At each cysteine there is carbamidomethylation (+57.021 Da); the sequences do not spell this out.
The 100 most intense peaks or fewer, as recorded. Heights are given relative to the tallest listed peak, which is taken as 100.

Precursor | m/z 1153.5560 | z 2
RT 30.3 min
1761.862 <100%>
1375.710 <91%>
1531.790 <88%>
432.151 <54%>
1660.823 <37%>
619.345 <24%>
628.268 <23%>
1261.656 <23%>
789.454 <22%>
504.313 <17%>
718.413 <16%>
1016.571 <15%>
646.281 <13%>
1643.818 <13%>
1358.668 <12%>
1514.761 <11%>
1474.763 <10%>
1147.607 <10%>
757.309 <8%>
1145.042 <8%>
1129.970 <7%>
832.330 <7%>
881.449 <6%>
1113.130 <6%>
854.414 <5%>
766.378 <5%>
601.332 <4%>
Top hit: [Acetyl]-MEEITEGVNNMNLAVDTQKK
How sure: high, 99%
Runners-up: none found
Modified residues: acetylation on the N-terminus; Formula: C95H160N26O36S2; Matched intensity: 96%; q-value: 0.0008; Protein match: Alba DNA/RNA-binding protein (IRP5, Q9LP53); Location: 1-20; Stretches of unproven order: M1-E3, N12-L13, T17-K20
Peak annotations: 432.151 b3, 504.313 y4, 601.332 y5-H2O, 619.345 y5, 628.268 b5-H2O, 646.281 b5, 718.413 y6, 757.309 b6-H2O, 789.454 y7, 832.330 b7, 881.449 y16^2, 1016.571 y9, 1145.042 prec-NH3^2, 1147.607 y10, 1261.656 y11, 1358.668 y12-NH3, 1375.710 y12, 1474.763 y13, 1514.761 y14-NH3, 1531.790 y14, 1643.818 y15-NH3, 1660.823 y15, 1761.862 y16

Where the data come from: The biological material was derived from Arabidopsis thaliana. Sample details: material: rosette leaf, StrepTactin affinity eluate. The peptides result from digestion with trypsin. Measurements were performed with Q Exactive as the instrument.